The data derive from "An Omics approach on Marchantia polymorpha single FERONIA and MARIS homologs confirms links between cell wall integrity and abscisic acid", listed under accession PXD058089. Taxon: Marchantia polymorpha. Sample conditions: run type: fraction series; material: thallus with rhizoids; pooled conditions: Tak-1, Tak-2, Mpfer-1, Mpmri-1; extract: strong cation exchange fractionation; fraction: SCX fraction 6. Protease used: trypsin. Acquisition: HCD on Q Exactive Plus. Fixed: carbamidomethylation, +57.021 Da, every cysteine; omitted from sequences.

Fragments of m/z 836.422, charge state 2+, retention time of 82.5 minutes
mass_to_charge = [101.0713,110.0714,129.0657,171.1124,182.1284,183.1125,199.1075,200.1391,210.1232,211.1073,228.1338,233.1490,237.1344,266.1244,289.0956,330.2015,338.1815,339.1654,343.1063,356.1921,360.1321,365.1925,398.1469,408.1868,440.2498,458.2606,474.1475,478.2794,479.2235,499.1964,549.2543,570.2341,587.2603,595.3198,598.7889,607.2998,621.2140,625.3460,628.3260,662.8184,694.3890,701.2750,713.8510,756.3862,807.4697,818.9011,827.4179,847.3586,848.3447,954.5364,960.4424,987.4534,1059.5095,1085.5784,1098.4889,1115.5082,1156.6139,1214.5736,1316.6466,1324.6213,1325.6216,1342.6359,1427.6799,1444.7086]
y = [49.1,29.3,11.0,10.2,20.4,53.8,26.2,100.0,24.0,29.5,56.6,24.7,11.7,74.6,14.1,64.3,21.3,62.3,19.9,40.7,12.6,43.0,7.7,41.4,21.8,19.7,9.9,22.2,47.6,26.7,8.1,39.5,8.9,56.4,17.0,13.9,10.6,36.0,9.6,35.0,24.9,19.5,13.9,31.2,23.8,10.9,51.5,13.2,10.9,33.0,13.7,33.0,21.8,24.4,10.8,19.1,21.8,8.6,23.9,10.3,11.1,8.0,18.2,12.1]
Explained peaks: 233.1490 y2, 330.2015 y3, 458.2606 y4, 595.3198 y5, 694.3890 y6, 807.4697 y7, 954.5364 y8, 1085.5784 y9, 1156.6139 y10, 1316.6466 y11, 1444.7086 y12, 228.1338 b2, 356.1921 b3, 587.2603 b5, 1214.5736 b10, 1342.6359 b11, 440.2498 y4-H2O, 1427.6799 y12-NH3, 713.8510 y12-H2O²⁺, 210.1232 b2-H2O, 211.1073 b2-NH3, 338.1815 b3-H2O, 339.1654 b3-NH3, 499.1964 b4-NH3, 570.2341 b5-NH3, 701.2750 b6-NH3, 847.3586 b7-H2O, 848.3447 b7-NH3, 960.4424 b8-H2O, 1059.5095 b9-H2O, 598.7889 b10-H2O²⁺, 1324.6213 b11-H2O, 1325.6216 b11-NH3, 662.8184 b11-H2O²⁺, 101.0713 a1, 200.1391 a2, 827.4179 parent-H2O²⁺, 171.1124 internal PT-CO, 199.1075 internal PT, 237.1344 internal VH, 266.1244 internal HQ, 289.0956 internal QC, 360.1321 internal QCA, 365.1925 internal VHQ, 478.2794 internal IVHQ, 110.0714 imm(H)
Top hit: QVQCAMFIVHQPTL
Conf.: high, 99%
PTMs: only the fixed ones
Molecular formula: C74H118N20O20S2
Theoretical neutral mass: 1670.8273 Da
Bonds covered: 11 of 13
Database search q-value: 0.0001
Protein: Ribulose bisphosphate carboxylase small subunit, chloroplastic (RBCS, A0A176W791)
Measured neutral mass: 1670.829 Da
Stretches of unproven order: Q1-V2, T13-L14